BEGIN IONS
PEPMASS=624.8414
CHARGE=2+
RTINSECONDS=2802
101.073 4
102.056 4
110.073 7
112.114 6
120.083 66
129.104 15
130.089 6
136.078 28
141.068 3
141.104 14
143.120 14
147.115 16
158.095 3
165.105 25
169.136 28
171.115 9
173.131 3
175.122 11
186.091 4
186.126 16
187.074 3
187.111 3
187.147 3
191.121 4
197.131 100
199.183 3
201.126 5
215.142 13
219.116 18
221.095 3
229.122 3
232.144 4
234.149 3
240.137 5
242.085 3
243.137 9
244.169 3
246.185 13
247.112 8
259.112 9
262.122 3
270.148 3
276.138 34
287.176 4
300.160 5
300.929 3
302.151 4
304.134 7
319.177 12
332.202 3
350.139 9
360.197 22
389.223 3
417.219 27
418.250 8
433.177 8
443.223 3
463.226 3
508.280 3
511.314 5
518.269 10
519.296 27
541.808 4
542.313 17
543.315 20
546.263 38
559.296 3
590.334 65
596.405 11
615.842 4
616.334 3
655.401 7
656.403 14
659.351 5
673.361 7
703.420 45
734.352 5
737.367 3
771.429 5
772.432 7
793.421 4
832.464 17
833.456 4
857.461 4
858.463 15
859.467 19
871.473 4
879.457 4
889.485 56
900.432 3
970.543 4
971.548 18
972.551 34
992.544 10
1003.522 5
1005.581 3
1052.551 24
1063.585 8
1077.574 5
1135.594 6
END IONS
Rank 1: [Delta:H(2)C(2)]-LGYGEIATVSGR 85% or other 15%
PTMs: an acetaldehyde adduct on the N-terminus
Error: +13.8 ppm
Matched intensity: 51%
Bonds covered: 10 of 11
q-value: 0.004
Stretches of unproven order: L1-G2
Peak labels: 175.12 is y1+, 232.14 is y2+, 319.18 is y3+, 418.25 is y4+, 519.30 is y5+, 590.33 is y6+, 703.42 is y7+, 832.46 is y8+, 889.49 is y9+, 1052.55 is y10+, 197.13 is b2+, 360.20 is b3+, 417.22 is b4+, 546.26 is b5+, 659.35 is b6+, 158.10 is y1-NH3+, 302.15 is y3-NH3+, 871.47 is y9-H2O+, 518.27 is y10-NH3++, 112.11 is a1+, 169.14 is a2+, 332.20 is a3+, 389.22 is a4+, 615.84 is prec-H2O++, 616.33 is prec-NH3++, 173.13 is internal-TV-CO, 187.07 is internal-GE, 187.11 is internal-VS, 201.13 is internal-TV, 215.14 is internal-EI-CO, 221.10 is internal-GY, 243.14 is internal-EI, 300.16 is internal-GEI, 350.14 is internal-YGE, 463.23 is internal-YGEI, 102.06 is immonium E, 136.08 is immonium Y

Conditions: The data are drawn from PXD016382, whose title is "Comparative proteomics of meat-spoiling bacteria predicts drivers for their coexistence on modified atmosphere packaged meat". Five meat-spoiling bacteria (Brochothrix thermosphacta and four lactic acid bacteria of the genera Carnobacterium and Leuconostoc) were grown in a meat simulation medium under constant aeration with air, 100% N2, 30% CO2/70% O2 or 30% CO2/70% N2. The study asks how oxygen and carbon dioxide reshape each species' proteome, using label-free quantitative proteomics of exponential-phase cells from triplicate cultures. Experimental condition: material: bacterial cells; medium: meat simulation medium; time: exponential growth phase. Enzyme: trypsin. Peptides were fragmented with HCD and the spectra were recorded on Q Exactive HF-X.